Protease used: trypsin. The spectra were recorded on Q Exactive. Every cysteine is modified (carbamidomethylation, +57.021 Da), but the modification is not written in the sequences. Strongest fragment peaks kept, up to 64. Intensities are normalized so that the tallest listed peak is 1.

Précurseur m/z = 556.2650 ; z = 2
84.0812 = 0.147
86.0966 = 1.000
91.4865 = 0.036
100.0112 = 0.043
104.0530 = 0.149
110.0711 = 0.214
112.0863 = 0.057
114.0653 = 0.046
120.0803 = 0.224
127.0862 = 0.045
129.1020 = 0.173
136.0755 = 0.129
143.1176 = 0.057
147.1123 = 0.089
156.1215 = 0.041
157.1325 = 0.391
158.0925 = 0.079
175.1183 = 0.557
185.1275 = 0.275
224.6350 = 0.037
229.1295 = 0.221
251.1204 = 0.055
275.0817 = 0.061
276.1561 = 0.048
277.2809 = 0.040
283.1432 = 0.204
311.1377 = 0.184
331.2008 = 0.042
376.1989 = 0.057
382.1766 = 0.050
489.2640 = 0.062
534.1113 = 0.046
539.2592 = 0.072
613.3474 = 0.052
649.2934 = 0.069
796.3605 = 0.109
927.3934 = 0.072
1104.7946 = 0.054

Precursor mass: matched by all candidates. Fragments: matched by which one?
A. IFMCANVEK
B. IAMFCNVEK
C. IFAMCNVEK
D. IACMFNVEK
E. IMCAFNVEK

Best fit: B

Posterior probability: 99%
Assignments:
ion	m/z
K-17 immonium	84.0812
L/I immonium	86.0966
M immonium	104.0530
F immonium	120.0803
y1-18	129.1020
y1	147.1123
a2	157.1325
b2	185.1275
CN internal	275.0817
y2	276.1561
y4	489.2640
y5	649.2934
y6	796.3605
y7	927.3934